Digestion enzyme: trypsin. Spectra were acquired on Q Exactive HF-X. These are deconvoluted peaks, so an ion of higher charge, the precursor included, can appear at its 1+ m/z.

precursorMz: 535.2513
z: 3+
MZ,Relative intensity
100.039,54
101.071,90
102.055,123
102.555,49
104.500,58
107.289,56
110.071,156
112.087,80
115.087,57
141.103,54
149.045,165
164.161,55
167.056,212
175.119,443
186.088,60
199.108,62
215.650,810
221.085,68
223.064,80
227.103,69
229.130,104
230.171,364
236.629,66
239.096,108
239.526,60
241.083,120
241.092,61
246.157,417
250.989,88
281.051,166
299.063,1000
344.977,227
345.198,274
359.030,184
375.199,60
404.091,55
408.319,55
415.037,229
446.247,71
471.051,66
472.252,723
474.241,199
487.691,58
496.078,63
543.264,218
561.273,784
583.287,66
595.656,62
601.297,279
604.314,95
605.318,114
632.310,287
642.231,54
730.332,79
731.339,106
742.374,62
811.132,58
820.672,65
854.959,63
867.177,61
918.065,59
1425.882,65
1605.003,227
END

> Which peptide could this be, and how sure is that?
[TMT6plex]-DESANQEEPEAR (prob. 0.99)

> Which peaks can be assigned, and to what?
101.071	Q immonium
102.055	E immonium
112.087	R-NH3 immonium
175.119	y1
229.130	y2-NH3
230.171	cleaved tag
236.629	y4^2
246.157	y2
345.198	b1
375.199	y3
446.247	a2
472.252	y4
474.241	b2
543.264	b3-H2O
561.273	b3
583.287	y5-H2O
601.297	y5
604.314	a4
632.310	b4
730.332	y6

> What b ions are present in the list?
b1, b2, b3 and b4.

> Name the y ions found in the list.
y1, y2, y3, y4, y5 and y6.

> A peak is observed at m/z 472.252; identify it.
m/z 472.252: y4, the last 4 residues (PEAR), charge 1+.

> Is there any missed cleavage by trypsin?
Missed cleavages: none.